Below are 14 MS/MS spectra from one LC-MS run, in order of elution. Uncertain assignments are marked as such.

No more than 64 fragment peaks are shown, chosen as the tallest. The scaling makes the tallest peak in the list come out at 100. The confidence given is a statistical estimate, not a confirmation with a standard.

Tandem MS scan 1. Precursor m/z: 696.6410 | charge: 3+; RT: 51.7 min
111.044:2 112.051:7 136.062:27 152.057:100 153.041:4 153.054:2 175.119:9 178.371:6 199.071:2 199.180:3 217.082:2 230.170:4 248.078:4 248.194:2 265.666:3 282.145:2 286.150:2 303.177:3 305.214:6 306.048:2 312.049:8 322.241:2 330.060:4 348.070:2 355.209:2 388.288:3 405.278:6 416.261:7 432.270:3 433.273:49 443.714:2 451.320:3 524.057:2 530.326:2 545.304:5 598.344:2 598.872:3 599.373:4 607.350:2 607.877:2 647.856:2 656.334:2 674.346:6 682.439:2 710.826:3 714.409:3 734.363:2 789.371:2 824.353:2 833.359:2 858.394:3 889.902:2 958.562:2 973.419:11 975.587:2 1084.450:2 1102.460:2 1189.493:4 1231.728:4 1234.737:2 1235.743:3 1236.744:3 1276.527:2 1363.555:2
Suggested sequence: (tmtpro)-QPPSSSEDS(ph)DEELQR
Estimated confidence: 95%
Calculated mass: 2086.9017 Da; Measured neutral mass: 2086.901 Da
Annotated peaks:
mz,ion
433.273,b1
973.419,y8-H3PO4
175.119,y1
416.261,y3
305.214,cleaved tag
405.278,a1
674.346,y5
545.304,y4
1189.493,y10-H3PO4
858.394,y7-H3PO4
303.177,y2
714.409,b4
789.371,y6
1102.460,y9-H3PO4
656.334,y5-H2O
286.150,y2-NH3
282.145,PPS internal
1276.527,y11-H3PO4
1363.555,y12-H3PO4
530.326,b2

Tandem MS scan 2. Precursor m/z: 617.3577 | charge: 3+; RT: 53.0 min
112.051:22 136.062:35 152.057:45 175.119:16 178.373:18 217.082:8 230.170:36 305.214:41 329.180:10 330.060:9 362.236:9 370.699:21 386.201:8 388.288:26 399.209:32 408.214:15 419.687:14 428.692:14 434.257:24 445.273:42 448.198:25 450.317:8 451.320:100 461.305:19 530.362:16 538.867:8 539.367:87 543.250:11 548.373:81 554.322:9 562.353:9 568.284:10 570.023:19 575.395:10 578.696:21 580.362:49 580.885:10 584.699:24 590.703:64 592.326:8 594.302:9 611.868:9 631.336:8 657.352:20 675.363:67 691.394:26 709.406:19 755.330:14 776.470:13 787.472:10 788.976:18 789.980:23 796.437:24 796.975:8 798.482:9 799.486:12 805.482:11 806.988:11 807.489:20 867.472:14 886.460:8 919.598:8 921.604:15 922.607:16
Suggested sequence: (tmtpro)-EGTT(ph)PK(tmtpro)PK(tmtpro)
Estimated confidence: 99%
Calculated mass: 1849.0532 Da; Protein match: Large ribosomal subunit protein eL37 (Rpl37, Q9D823); Taxon: Mus musculus; Measured neutral mass: 1849.051 Da
Annotated peaks:
mz,ion
451.320,y1
539.367,y4^2+
548.373,y2
675.363,b4-H3PO4
305.214,cleaved tag
584.699,p-H3PO4^3+
434.257,b1
530.362,y2-H2O
755.330,b4-H2O
580.885,y5-H3PO4^2+
592.326,b3

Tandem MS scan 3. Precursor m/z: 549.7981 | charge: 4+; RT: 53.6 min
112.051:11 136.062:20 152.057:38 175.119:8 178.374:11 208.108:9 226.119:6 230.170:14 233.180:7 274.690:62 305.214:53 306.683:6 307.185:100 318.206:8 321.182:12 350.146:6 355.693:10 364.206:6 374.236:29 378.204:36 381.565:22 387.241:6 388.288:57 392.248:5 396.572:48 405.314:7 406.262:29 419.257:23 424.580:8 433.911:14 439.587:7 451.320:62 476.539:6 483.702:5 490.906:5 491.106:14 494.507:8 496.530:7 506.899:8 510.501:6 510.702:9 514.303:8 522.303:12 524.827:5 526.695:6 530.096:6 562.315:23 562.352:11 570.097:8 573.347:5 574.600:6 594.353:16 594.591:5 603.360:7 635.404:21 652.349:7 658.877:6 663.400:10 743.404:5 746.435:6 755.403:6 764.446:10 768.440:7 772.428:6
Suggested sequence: (tmtpro)-TSS(ph)PNK(tmtpro)EESPK(tmtpro)
Estimated confidence: 75%
Also possible: (tmtpro)-TS(ph)SPNK(tmtpro)EESPK(tmtpro) - 25%
The fragments leave the site open.
Protein match: Poly(A) polymerase alpha (Papola, Q61183); Taxon: Mus musculus; Measured neutral mass: 2195.163 Da
Annotated peaks (first sequence):
mz,ion
451.320,y1
274.690,y2^2+
305.214,cleaved tag
406.262,b1
562.315,b3-H3PO4
635.404,y3
663.400,y6^2+
764.446,y4
318.206,y3^2+
603.360,b6-H3PO4^2+
652.349,b6^2+
746.435,y4-H2O

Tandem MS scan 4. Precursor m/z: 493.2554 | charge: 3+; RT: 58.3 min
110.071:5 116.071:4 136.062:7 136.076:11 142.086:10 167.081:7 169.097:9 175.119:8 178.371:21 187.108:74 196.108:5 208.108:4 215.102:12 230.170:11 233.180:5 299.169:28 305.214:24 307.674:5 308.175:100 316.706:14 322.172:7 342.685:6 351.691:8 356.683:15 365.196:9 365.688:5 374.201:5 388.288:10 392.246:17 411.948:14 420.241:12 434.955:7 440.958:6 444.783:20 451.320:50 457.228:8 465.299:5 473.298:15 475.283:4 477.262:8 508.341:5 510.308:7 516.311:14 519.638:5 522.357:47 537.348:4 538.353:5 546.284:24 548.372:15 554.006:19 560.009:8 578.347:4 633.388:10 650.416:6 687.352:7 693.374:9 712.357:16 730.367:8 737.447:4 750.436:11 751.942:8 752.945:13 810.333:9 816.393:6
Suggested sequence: (tmtpro)-DGS(ph)PSQAK(tmtpro)
Estimated confidence: 99%
Calculated mass: 1476.7471 Da; Protein match: Ribosome-binding protein 1 (Rrbp1, Q99PL5); Taxon: Mus musculus; Measured neutral mass: 1476.744 Da
Annotated peaks:
mz,ion
451.320,y1
522.357,y2
546.284,b3-H3PO4
305.214,cleaved tag
392.246,a1
420.241,b1
633.388,y3-NH3
810.333,b5-H2O
477.262,b2
730.367,b5-H3PO4
650.416,y3
737.447,y4

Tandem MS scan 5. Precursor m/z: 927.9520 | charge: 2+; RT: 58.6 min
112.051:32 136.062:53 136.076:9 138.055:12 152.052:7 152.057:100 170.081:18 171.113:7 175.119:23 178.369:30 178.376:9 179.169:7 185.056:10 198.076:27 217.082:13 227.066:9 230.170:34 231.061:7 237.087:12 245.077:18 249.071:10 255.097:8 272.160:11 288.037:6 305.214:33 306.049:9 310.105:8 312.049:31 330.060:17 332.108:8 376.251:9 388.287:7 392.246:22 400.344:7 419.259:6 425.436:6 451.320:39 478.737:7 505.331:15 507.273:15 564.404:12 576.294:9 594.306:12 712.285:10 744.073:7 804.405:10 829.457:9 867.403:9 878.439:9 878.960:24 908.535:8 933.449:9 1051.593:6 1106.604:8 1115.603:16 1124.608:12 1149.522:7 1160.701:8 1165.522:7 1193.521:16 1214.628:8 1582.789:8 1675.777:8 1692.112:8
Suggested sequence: (tmtpro)-SDSAS(ph)DSQEIK(tmtpro)
Estimated confidence: 65%
Also possible: (tmtpro)-SDSASDS(ph)QEIK(tmtpro) - 25%; (tmtpro)-SDS(ph)ASDSQEIK(tmtpro) - 5%
The fragments leave the site open.
Protein match: Glycylpeptide N-tetradecanoyltransferase 2 (Nmt2, O70311); Taxon: Mus musculus; Measured neutral mass: 1853.889 Da
Annotated peaks (first sequence):
mz,ion
451.320,y1
305.214,cleaved tag
878.960,p-H3PO4^2+
392.246,b1
1193.521,b9-H3PO4
507.273,b2
594.306,b3
564.404,y2
576.294,b3-H2O
908.535,y5

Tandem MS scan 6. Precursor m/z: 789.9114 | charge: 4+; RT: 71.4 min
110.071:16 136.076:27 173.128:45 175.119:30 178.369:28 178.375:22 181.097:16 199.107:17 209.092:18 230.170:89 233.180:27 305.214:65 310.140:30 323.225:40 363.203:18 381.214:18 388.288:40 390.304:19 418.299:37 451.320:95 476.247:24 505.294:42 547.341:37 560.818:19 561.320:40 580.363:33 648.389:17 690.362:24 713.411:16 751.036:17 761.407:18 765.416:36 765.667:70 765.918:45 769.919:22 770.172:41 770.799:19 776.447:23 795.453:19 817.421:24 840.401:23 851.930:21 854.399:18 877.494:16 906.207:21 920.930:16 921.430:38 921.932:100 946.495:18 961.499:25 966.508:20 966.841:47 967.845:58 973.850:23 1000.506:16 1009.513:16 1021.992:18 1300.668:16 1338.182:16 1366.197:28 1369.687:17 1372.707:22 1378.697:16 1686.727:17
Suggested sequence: (tmtpro)-IETQTQEEVRDS(ph)K(tmtpro)ENTEK(tmtpro)
Estimated confidence: 95%
Calculated mass: 3155.6169 Da; Protein match: Secretogranin-2 (Scg2, Q03517); Taxon: Mus musculus; Measured neutral mass: 3155.616 Da
Annotated peaks:
mz,ion
451.320,y1
765.667,p-H3PO4^4+ isotope
305.214,cleaved tag
765.918,p-H3PO4^4+ 2nd isotope
547.341,b2
418.299,b1
765.416,p-H3PO4^4+
580.363,y2
817.421,b11^2+
776.447,b4
851.930,b12-H3PO4^2+
390.304,a1
795.453,y4
648.389,b3
713.411,y7-H3PO4^2+
877.494,b5

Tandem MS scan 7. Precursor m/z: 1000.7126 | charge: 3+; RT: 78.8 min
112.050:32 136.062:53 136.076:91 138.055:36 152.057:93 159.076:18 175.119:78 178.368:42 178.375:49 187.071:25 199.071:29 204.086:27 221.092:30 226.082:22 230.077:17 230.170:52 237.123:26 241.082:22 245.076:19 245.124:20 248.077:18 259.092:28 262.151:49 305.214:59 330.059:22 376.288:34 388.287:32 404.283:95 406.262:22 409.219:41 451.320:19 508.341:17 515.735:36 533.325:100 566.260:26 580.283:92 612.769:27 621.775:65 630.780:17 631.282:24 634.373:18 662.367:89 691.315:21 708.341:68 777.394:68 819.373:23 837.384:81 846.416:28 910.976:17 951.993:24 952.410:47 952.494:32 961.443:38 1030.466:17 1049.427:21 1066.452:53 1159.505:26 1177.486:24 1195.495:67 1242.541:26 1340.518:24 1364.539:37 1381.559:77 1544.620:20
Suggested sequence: (tmtpro)-VEEDS(ph)DS(ph)ETYGEENDEQGNFSR
Estimated confidence: 65%
Also possible: (tmtpro)-VEEDS(ph)DSET(ph)YGEENDEQGNFSR - 25%
The fragments leave the site open.
Protein match: Cell death regulator Aven (Aven, Q9D9K3); Taxon: Mus musculus; Measured neutral mass: 2999.116 Da
Annotated peaks (first sequence):
mz,ion
533.325,b2
404.283,b1
580.283,y5
136.076,imm Y
662.367,b3
837.384,y7
175.119,y1
1381.559,y12
708.341,y6
777.394,b4
1195.495,y10
305.214,cleaved tag
1066.452,y9
262.151,y2
952.410,y8
409.219,y3
961.443,b6-H3PO4
1364.539,y12-NH3
376.288,a1
221.092,YG internal
846.416,b5-H3PO4
259.092,EE internal
187.071,GE internal
1177.486,y10-H2O
819.373,y7-H2O
241.082,EE-H2O internal
1049.427,y9-NH3
691.315,y6-NH3
1544.620,y13
245.124,y2-NH3
245.076,ED internal
634.373,a3
159.076,GE-CO internal
230.077,ND internal

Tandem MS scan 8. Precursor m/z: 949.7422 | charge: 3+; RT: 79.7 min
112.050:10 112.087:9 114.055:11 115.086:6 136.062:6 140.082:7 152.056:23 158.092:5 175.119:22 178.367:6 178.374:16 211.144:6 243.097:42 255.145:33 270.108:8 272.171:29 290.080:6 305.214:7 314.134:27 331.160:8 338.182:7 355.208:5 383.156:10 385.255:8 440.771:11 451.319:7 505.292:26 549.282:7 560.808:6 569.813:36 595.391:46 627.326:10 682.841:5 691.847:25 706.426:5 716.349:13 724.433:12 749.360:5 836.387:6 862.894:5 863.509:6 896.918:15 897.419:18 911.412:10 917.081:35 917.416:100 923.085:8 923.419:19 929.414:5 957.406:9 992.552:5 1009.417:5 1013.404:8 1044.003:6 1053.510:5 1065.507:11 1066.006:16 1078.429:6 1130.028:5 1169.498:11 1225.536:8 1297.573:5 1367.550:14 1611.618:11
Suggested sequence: (ac)-AEAC(cam)EPTRPS(ph)EDEDEEREPLLPR
Estimated confidence: 99%
Calculated mass: 2846.2066 Da; Protein match: Phosphatidylinositol 4-kinase type 2-beta (Pi4k2b, Q8CBQ5); Taxon: Mus musculus; Measured neutral mass: 2846.205 Da
Annotated peaks:
mz,ion
917.416,p-H3PO4^3+ isotope
595.391,y5
243.097,b2
569.813,y9^2+
917.081,p-H3PO4^3+
255.145,y2-NH3
272.171,y2
314.134,b3
505.292,y8^2+
691.847,y11^2+
175.119,y1
897.419,y15-H3PO4^2+ isotope
896.918,y15-H3PO4^2+
1367.550,b12-H3PO4
724.433,y6
114.055,b1
440.771,y7^2+
1611.618,b14-H3PO4
627.326,y10^2+
112.087,imm R-NH3
957.406,b8
385.255,y3
1013.404,b17-H3PO4^2+
560.808,y9-H2O^2+
863.509,y7-NH3
290.080,C(cam)E internal
211.144,PL internal
158.092,y1-NH3
706.426,y6-H2O
749.360,y12^2+
992.552,y8-NH3
682.841,y11-H2O^2+
355.208,PTR internal
929.414,a8

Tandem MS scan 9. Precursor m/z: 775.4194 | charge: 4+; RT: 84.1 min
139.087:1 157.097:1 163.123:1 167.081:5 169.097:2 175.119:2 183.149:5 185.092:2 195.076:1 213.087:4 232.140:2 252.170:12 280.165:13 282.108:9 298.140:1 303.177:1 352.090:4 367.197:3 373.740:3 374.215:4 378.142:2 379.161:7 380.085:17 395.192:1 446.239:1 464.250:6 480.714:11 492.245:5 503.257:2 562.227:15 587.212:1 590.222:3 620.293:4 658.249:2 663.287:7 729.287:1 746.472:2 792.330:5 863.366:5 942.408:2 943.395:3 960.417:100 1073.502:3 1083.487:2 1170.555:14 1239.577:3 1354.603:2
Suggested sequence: (tmtpro)-ALPDK(tmtpro)SPPSSAEQST(ph)PAPPTK(tmtpro)
Estimated confidence: 20%
Also possible: (tmtpro)-ALPDK(tmtpro)S(ph)PPSSAEQSTPAPPTK(tmtpro) - 15%; (tmtpro)-ALPDK(tmtpro)SPPSSAEQS(ph)TPAPPTK(tmtpro) - 10%; (tmtpro)-ALPDK(tmtpro)SPPSS(ph)AEQSTPAPPTK(tmtpro) - 5%
The fragments leave the site open.
Measured neutral mass: 3097.648 Da
Annotated peaks (first sequence):
mz,ion
373.740,y4^2+
746.472,y4

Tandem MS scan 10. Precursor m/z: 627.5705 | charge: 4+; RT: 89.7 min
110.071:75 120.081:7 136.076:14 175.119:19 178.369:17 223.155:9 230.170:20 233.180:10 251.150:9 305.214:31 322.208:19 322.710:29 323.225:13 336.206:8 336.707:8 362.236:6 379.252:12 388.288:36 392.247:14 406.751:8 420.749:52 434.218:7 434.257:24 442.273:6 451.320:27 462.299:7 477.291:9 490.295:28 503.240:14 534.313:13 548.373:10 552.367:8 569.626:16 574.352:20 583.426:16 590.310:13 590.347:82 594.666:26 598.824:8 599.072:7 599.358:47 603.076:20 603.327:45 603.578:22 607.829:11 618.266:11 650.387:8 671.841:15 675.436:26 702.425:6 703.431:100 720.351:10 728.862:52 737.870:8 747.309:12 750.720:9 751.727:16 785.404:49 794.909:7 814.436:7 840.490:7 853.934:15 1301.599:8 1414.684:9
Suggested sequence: (tmtpro)-EVGIHLNYK(tmtpro)EDS(ph)C(cam)VR
Estimated confidence: 99%
Calculated mass: 2506.2537 Da; Protein match: Complement component receptor 1-like protein (Cr1l, Q64735); Taxon: Mus musculus; Measured neutral mass: 2506.253 Da
Annotated peaks:
mz,ion
703.431,b4
590.347,b3
110.071,imm H
728.862,y9-H3PO4^2+
420.749,b5^2+
785.404,y10-H3PO4^2+
603.327,p-H3PO4^4+ isotope
305.214,cleaved tag
675.436,a4
434.257,b1
603.578,p-H3PO4^4+ 2nd isotope
603.076,p-H3PO4^4+
175.119,y1
853.934,y11-H3PO4^2+
671.841,y8-H3PO4^2+
136.076,imm Y
503.240,y4-H3PO4
590.310,y7-H3PO4^2+
534.313,b7^2+
747.309,y6-H3PO4
618.266,y5-H3PO4
477.291,b6^2+
223.155,IH-CO internal
251.150,IH internal
840.490,b5
434.218,y3

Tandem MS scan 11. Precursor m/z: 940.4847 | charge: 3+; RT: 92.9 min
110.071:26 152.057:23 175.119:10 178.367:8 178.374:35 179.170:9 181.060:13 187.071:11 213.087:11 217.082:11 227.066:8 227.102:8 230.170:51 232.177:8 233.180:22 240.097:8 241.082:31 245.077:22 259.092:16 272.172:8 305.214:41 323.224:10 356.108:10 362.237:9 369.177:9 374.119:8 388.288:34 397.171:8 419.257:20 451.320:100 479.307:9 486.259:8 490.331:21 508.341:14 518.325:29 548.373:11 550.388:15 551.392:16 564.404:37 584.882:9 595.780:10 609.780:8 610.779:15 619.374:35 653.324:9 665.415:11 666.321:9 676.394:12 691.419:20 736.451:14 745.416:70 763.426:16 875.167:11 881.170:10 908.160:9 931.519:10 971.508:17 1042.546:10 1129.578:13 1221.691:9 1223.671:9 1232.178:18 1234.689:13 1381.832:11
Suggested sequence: (tmtpro)-GGVTGS(ph)PEASIS(ph)GSK(tmtpro)GDLK(tmtpro)
Estimated confidence: 50%
Also possible: (tmtpro)-GGVTGS(ph)PEASISGS(ph)K(tmtpro)GDLK(tmtpro) - 45%
The fragments leave the site open.
Protein match: AHNAK nucleoprotein (Ahnak, E9Q616); Taxon: Mus musculus; Measured neutral mass: 2818.432 Da
Annotated peaks (first sequence):
mz,ion
451.320,y1
745.416,b6-H3PO4
305.214,cleaved tag
564.404,y2
619.374,b4
518.325,b3
490.331,a3
691.419,y8-H3PO4^2+
419.257,b2
971.508,b8-H3PO4
736.451,y4
1129.578,b10-H3PO4
676.394,b5
1381.832,y8-H3PO4
1042.546,b9-H3PO4
362.237,b1
584.882,y5^2+

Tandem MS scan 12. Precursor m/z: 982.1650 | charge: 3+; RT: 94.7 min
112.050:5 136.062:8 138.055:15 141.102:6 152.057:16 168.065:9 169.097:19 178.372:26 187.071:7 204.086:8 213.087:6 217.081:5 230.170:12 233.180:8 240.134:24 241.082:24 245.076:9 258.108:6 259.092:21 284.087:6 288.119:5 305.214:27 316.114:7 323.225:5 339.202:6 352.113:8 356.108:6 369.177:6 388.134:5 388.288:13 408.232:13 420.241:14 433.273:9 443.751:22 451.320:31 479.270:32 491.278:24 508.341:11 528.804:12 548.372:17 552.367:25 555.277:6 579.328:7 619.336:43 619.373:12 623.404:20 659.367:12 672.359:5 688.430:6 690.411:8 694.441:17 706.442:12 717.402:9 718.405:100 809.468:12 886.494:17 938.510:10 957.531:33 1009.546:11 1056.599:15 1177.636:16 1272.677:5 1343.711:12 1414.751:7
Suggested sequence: (tmtpro)-QADVPAAVTDAAATT(ph)PAAEDAATK(tmtpro)
Estimated confidence: 80%
Also possible: (tmtpro)-QADVPAAVTDAAAT(ph)TPAAEDAATK(tmtpro) - 15%
The fragments leave the site open.
Protein match: Neuromodulin (Gap43, P06837); Taxon: Mus musculus; Measured neutral mass: 2943.473 Da
Annotated peaks (first sequence):
mz,ion
718.405,b4
619.336,b3
957.531,b7
451.320,y1
305.214,cleaved tag
552.367,y2
240.134,PAA internal
623.404,y3
169.097,PA internal
886.494,b6
694.441,y4
1177.636,y9
1056.599,b8
809.468,y5
1343.711,b11
1009.546,y7
938.510,y6
245.076,ED internal
433.273,b1
690.411,a4
1414.751,b12
187.071,AD internal
316.114,AED internal
369.177,PAAE internal
339.202,VPAA internal
141.102,PA-CO internal
258.108,DAA internal
555.277,PAAVTD internal
217.081,TD internal
288.119,TDA internal
1272.677,b10

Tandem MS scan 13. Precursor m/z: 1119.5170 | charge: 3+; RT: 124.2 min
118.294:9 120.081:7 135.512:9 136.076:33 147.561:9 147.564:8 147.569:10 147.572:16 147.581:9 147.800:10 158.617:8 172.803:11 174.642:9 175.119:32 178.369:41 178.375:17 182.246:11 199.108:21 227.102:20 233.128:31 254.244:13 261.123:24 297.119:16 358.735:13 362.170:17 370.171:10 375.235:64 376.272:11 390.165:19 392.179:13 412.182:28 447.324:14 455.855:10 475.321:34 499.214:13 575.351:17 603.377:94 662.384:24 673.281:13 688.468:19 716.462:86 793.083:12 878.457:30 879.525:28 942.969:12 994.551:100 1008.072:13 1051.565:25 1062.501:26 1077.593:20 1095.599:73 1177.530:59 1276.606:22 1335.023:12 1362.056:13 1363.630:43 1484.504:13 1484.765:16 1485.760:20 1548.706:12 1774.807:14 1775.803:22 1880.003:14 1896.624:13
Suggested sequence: (tmtpro)-GIQLYDTPYEPEGQSVDS(ph)DSESTVSLR
Estimated confidence: 98%
Calculated mass: 3355.5305 Da; Protein match: SH2 domain-containing adapter protein B (Shb, Q6PD21); Taxon: Mus musculus; Measured neutral mass: 3355.529 Da
Annotated peaks:
mz,ion
994.551,b6
603.377,b3
716.462,b4
1095.599,b7
375.235,y3
1177.530,y11-H3PO4
1363.630,y13-H3PO4
475.321,b2
136.076,imm Y
175.119,y1
233.128,PY-CO internal
878.457,y8
879.525,b5
412.182,PEGQ internal
1062.501,y10-H3PO4
261.123,PY internal
662.384,y6
1775.803,y17-H3PO4 isotope
1276.606,y12-H3PO4
199.108,TP internal
227.102,EP internal
1485.760,b10 isotope
1077.593,b7-H2O
390.165,PYE internal
688.468,a4
362.170,TPY internal
575.351,y5
1484.765,b10
447.324,a2
1774.807,y17-H3PO4
499.214,PEGQS internal
673.281,PYEPEG internal
392.179,LYD internal
1548.706,y15-H3PO4

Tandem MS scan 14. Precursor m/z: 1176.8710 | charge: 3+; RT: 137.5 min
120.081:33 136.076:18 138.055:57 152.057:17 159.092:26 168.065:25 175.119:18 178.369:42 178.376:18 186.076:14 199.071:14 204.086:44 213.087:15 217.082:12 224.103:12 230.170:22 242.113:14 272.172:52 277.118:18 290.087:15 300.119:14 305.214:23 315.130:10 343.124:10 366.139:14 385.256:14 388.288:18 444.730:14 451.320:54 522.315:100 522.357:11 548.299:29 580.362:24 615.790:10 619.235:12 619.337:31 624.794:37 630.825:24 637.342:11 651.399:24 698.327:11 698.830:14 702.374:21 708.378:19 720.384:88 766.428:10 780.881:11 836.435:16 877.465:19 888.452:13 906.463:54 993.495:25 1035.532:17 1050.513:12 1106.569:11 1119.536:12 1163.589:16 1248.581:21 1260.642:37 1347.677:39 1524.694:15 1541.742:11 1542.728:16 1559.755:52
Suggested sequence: (tmtpro)-GGEATWSGS(ph)EFEISFPDSPGAQAQADHLPR
Estimated confidence: 99%
Calculated mass: 3527.5955 Da; Protein match: Golgi reassembly-stacking protein 1 (Gorasp1, Q91X51); Taxon: Mus musculus; Measured neutral mass: 3527.591 Da
Annotated peaks:
mz,ion
522.315,y4
720.384,b5
906.463,b6
272.172,y2
1559.755,y15
1347.677,y13
1260.642,y12
120.081,imm F
619.337,b4
548.299,b3
159.092,imm W
993.495,b7
630.825,y12^2+
305.214,cleaved tag
702.374,b5-H2O
1248.581,b10-H3PO4
708.378,y6
277.118,EF internal
175.119,y1
1035.532,y9
1163.589,y11
836.435,y7
1542.728,y15-NH3
213.087,PD internal
1524.694,b12-H3PO4
385.256,y3
300.119,PDS internal
242.113,SPG internal
888.452,b6-H2O
1119.536,b9-H3PO4
224.103,SPG-H2O internal
1050.513,b8
1541.742,y15-H2O
637.342,y5
1106.569,y10
315.130,QAD internal

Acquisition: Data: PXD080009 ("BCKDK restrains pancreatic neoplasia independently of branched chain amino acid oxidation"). The biological source of the sample is Mus musculus. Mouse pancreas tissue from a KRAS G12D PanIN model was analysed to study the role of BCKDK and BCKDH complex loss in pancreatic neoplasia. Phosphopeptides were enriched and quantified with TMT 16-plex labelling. Conditions of this sample: material: pancreas tissue; extract: phosphopeptide enrichment (Fe-NTA). The digestion used trypsin. Measured on Orbitrap Fusion Lumos (HCD).